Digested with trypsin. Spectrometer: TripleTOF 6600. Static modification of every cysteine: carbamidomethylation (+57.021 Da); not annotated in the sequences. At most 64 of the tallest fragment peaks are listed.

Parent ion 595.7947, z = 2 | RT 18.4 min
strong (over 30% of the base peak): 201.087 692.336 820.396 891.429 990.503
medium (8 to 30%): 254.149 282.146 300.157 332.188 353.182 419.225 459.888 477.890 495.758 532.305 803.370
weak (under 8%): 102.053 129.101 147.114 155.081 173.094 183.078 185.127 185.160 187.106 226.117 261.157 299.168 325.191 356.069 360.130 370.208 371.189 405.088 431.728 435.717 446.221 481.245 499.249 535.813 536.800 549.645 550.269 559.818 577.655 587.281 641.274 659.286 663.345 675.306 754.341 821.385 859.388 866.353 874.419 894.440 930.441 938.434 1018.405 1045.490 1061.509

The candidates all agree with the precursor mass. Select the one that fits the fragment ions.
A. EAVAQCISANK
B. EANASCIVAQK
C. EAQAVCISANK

EAVAQCISANK, listed as A. b and y ions matched in the spectrum: 18 for A, 4 for B and 14 for C.

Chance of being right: 99%
Peak annotations:
102.053: a1
129.101: y1-H2O
147.114: y1
173.094: a2
183.078: b2-H2O
201.087: b2
261.157: y2
282.146: b3-H2O
300.157: b3
332.188: y3
353.182: b4-H2O
370.208: int(AVAQ)
371.189: b4
419.225: y4
446.221: y8^2
481.245: b5-H2O
495.758: y9^2
499.249: b5
532.305: y5
587.281: precursor-NH3^2
641.274: b6-H2O
659.286: b6
675.306: y6-NH3
692.336: y6
754.341: b7-H2O
803.370: y7-NH3
820.396: y7
859.388: b8
874.419: y8-NH3
891.429: y8
930.441: b9
990.503: y9